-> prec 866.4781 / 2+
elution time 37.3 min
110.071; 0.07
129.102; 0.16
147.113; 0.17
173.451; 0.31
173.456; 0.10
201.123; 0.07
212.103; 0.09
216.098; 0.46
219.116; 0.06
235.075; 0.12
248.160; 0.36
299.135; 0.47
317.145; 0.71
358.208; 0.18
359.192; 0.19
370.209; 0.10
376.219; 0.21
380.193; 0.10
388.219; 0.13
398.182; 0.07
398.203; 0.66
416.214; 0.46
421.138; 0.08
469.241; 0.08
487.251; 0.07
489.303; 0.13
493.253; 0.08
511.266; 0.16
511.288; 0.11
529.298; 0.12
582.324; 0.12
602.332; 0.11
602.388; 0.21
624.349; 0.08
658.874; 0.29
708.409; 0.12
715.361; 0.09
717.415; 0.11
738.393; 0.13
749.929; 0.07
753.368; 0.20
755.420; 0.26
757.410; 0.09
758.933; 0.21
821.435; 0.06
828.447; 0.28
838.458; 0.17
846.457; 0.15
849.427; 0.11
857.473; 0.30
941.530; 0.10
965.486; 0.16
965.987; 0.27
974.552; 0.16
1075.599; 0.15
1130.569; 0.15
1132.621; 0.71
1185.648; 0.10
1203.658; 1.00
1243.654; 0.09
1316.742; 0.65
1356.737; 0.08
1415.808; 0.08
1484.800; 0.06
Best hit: TNTVIAGTKEDLIQTK
Reliability: almost certain
Close rivals: -
Mods: none | Mass error: +0.1 ppm | Matched intensity: 75% | Bond coverage: 14 of 15 | Protein's organism: Sulfurospirillum multivorans | Residues whose order the peaks leave open: T1-N2
Marked peaks: 1203.658 -> y11, 1132.621 -> y10, 317.145 -> b3, 398.203 -> b4-H2O, 1316.742 -> y12, 299.135 -> b3-H2O, 416.214 -> b4, 216.098 -> b2, 248.160 -> y2, 857.473 -> p-H2O++, 658.874 -> y12++, 828.447 -> y7-H2O, 602.388 -> y5, 376.219 -> y3, 758.933 -> y14++, 359.192 -> y3-NH3, 358.208 -> y3-H2O, 147.113 -> y1, 129.102 -> y1-H2O, 974.552 -> y8, 1075.599 -> y9, 1130.569 -> b11, 846.457 -> y7, 388.219 -> a4, 489.303 -> y4, 708.409 -> y13++, 582.324 -> b6-H2O, 529.298 -> b5, 511.288 -> b5-H2O, 717.415 -> y6, 602.332 -> y11++, 1185.648 -> y11-H2O, 1243.654 -> b12, 1356.737 -> b13, 1415.808 -> y13, 201.123 -> int(TV), 749.929 -> y14-H2O++, 1484.800 -> b14

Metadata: The study's record names Sulfurospirillum multivorans and Sulfurospirillum cavolei NBRC 109482. The sample: material: cells; extract: crude extract, short SDS gel cleanup. Enzymatic digestion was performed using trypsin. The spectra come from Orbitrap Fusion, and fragmentation was by HCD.